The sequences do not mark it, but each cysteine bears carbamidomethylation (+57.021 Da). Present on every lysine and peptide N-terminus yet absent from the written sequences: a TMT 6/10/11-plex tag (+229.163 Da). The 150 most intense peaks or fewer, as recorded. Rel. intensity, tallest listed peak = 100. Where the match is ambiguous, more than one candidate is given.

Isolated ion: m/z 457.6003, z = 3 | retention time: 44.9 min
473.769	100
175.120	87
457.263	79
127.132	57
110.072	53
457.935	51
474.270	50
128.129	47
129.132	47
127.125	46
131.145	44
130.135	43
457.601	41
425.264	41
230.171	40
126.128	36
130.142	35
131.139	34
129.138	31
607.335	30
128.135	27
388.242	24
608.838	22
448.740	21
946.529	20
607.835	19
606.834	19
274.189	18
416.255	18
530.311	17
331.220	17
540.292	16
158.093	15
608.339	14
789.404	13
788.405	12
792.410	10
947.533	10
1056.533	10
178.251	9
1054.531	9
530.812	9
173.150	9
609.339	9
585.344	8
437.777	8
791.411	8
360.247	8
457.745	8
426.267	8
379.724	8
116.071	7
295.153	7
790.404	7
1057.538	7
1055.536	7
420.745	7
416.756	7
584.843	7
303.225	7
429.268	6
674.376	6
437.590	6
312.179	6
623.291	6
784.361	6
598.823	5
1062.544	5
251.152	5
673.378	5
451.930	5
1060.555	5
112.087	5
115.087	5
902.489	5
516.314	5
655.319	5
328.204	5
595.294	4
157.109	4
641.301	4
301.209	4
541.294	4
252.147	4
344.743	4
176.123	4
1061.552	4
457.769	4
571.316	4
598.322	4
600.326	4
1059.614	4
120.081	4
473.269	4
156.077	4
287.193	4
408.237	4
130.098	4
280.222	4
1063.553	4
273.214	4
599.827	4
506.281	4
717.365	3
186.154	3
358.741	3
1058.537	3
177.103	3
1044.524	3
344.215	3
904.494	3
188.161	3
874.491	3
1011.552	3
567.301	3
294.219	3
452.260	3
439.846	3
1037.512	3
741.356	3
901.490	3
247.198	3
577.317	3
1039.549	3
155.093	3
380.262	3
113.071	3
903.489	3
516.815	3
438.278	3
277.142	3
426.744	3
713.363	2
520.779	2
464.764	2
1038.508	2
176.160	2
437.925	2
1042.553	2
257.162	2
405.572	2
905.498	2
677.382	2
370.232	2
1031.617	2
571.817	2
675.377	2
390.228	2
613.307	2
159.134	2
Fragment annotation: 175.120 is y1 | 312.179 is y2 | 425.264 is y3 | 540.292 is y4 | 655.319 is y5 | 784.361 is y6 | 294.219 is b1^2 | 358.741 is b2^2 | 416.255 is b3^2 | 946.529 is b4 | 473.769 is b4^2 | 1059.614 is b5 | 530.311 is b5^2 | 157.109 is y1-18 | 158.093 is y1-17 | 295.153 is y2-17 | 408.237 is y3-17 | 464.764 is b4-18^2 | 1031.617 is a5 | 451.930 is parent-17^3 | 457.601 is parent^3 | 251.152 is int(LH) | 110.072 is H immonium | 112.087 is R-17 immonium | 230.171 is whole tag | 126.128 is reporter ion | 127.125 is reporter ion | 127.132 is reporter ion | 128.129 is reporter ion | 128.135 is reporter ion | 129.132 is reporter ion | 129.138 is reporter ion | 130.135 is reporter ion | 130.142 is reporter ion | 131.139 is reporter ion | 131.145 is reporter ion | 176.123 is y1 isotope | 416.756 is b3^2 isotope | 426.267 is y3 isotope | 452.260 is parent-17^3 isotope | 457.935 is parent^3 isotope | 474.270 is b4^2 isotope | 530.812 is b5^2 isotope | 541.294 is y4 isotope | 947.533 is b4 isotope
Proposed peptide: KEDN(deam)LHR - confident, 99%
Modified residues: deamidation on N4; Elemental formula: C53[13C]8H101N15[15N]2O18; Calculated mass: 1369.7720 Da; Mass error: +5.2 ppm; Bond coverage: 6 of 6; Taxon: Desulfitobacterium hafniense; Precursor neutral mass: 1369.779 Da; Residues the ladder does not order: none

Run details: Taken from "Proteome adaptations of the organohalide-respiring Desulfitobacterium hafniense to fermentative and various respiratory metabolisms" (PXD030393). organism=Desulfitobacterium hafniense DCB-2. Sample conditions: strain: DCB-2; material: cells; extract: OFF-Gel peptide fraction; fraction: 06. Proteins were subjected to digestion with trypsin. Run on Orbitrap Fusion Lumos, fragmented with HCD.